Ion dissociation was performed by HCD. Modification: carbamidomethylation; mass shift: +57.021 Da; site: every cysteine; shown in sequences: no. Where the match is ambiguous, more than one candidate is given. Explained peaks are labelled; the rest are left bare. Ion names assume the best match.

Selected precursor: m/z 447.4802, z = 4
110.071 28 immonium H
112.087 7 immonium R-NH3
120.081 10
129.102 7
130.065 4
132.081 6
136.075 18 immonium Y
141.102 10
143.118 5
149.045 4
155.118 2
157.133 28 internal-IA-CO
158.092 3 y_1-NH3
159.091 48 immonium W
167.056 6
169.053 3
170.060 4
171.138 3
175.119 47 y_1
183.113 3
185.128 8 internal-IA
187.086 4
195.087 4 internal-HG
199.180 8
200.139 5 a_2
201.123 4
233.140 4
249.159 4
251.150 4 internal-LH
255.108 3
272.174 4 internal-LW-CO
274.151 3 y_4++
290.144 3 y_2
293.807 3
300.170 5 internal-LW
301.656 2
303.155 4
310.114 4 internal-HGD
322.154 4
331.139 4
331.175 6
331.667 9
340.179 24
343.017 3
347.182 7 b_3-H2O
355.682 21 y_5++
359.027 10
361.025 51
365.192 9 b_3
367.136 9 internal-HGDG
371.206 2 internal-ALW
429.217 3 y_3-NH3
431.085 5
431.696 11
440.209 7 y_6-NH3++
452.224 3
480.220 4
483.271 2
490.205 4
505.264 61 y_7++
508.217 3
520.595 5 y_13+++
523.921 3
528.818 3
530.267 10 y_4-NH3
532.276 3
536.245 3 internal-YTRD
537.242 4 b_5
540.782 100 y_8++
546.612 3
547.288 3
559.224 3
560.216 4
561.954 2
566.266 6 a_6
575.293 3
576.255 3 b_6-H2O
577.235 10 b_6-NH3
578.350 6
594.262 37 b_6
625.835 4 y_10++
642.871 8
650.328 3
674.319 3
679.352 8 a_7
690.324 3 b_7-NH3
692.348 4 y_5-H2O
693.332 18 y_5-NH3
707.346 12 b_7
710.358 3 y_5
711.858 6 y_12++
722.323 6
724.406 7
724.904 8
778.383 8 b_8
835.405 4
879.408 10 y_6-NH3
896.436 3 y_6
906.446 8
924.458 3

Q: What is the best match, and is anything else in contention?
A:
1) NLHGDGIALWYTRDR (confidence 99%)

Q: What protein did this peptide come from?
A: Vesicular integral-membrane protein VIP36 (LMAN2, Q12907), residues 127 to 141.

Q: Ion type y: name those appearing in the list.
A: y1, y2, y4, y5, y6, y7, y8, y10, y12 and y13.

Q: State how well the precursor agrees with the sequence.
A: theoretical_mz=447.4800; error=+0.4 ppm.

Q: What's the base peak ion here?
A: The annotation at m/z 540.782 is y_8++, which stands for the last 8 residues (ALWYTRDR), charge 2+.